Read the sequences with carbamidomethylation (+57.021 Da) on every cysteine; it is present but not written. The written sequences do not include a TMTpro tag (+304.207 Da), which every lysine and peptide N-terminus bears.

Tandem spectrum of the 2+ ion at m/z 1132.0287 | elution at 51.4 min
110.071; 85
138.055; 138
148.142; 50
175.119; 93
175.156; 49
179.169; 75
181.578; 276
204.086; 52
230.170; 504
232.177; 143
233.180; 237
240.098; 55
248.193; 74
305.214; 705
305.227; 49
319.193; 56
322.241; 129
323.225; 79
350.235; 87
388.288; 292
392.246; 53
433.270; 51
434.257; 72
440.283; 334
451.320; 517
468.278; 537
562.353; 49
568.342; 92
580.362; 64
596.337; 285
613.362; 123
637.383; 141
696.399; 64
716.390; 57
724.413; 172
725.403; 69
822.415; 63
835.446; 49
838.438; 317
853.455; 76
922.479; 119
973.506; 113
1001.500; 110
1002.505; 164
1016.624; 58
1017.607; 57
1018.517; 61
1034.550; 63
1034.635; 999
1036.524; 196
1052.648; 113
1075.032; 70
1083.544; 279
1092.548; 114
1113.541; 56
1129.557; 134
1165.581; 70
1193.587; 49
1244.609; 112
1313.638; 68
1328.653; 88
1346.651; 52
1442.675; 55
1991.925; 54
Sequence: YQQNYQNS[Phospho]ESGEK [99%]
Chemical formula: C81[13C]14H146N21[15N]4O36P
Calculated mass: 2262.0451 Da
Precursor error: -1.0 ppm
Backbone bonds with an ion: 10 of 12
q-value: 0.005
From protein: Y-box-binding protein 1 (Ybx1, P62960)
Protein positions: 156-168
Species: Mus musculus
Precursor neutral mass: 2262.043 Da
Cleavage: one end was not made by the enzyme
Stretches of unproven order: Q3-N4, N7-S8
Fragment matches:
110.071; 85 = unassigned
138.055; 138 = unassigned
148.142; 50 = unassigned
175.119; 93 = unassigned
175.156; 49 = unassigned
179.169; 75 = unassigned
181.578; 276 = unassigned
204.086; 52 = unassigned
230.170; 504 = unassigned
232.177; 143 = unassigned
233.180; 237 = unassigned
240.098; 55 = unassigned
248.193; 74 = unassigned
305.214; 705 = whole tag
305.227; 49 = unassigned
319.193; 56 = unassigned
322.241; 129 = unassigned
323.225; 79 = unassigned
350.235; 87 = unassigned
388.288; 292 = unassigned
392.246; 53 = unassigned
433.270; 51 = unassigned
434.257; 72 = unassigned
440.283; 334 = a1
451.320; 517 = y1
468.278; 537 = b1
562.353; 49 = y2-H2O
568.342; 92 = a2
580.362; 64 = y2
596.337; 285 = b2
613.362; 123 = unassigned
637.383; 141 = y3
696.399; 64 = a3
716.390; 57 = unassigned
724.413; 172 = y4
725.403; 69 = unassigned
822.415; 63 = unassigned
835.446; 49 = y5-H2O
838.438; 317 = b4
853.455; 76 = y5
922.479; 119 = y6-H3PO4
973.506; 113 = a5
1001.500; 110 = b5
1002.505; 164 = unassigned
1016.624; 58 = unassigned
1017.607; 57 = unassigned
1018.517; 61 = unassigned
1034.550; 63 = unassigned
1034.635; 999 = unassigned
1036.524; 196 = y7-H3PO4
1052.648; 113 = unassigned
1075.032; 70 = unassigned
1083.544; 279 = unassigned
1092.548; 114 = unassigned
1113.541; 56 = unassigned
1129.557; 134 = b6
1165.581; 70 = unassigned
1193.587; 49 = unassigned
1244.609; 112 = unassigned
1313.638; 68 = unassigned
1328.653; 88 = unassigned
1346.651; 52 = unassigned
1442.675; 55 = unassigned
1991.925; 54 = unassigned

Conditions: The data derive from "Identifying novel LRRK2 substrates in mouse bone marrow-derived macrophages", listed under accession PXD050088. In terms of species, the sample is from Mus musculus. Cells lysed in urea buffer, reduced, alkylated, digested with LysC and trypsin, TMTpro 16-plex labelled and pooled. Phosphopeptides enriched by sequential metal oxide affinity chromatography (SMOAC), basic reversed-phase fractionated, analysed on an Orbitrap Eclipse with HCD MS2 or SPS MS3. Conditions of this sample: material: bone marrow-derived macrophages. Enzyme: trypsin. How were the spectra acquired? On Orbitrap Eclipse, using HCD.